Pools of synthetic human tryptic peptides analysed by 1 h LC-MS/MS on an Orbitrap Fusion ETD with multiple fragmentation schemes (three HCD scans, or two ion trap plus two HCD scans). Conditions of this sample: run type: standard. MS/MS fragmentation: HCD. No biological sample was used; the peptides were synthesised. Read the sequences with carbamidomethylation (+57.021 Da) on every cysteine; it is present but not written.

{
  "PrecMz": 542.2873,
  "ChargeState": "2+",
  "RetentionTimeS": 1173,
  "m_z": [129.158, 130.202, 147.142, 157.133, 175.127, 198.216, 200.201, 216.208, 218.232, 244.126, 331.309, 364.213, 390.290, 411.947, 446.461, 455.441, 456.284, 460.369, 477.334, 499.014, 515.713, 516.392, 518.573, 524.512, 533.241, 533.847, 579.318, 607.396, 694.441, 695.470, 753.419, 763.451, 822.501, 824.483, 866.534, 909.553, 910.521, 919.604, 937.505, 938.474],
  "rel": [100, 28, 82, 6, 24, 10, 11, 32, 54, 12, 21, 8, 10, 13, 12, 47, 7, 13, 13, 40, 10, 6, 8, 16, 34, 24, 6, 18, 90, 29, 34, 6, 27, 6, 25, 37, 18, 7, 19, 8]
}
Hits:
1. SSSKSFEIAK (confidence 60%)
2. something else (confidence 40%)
Precursor neutral mass: 1082.560 Da
Peak labels: -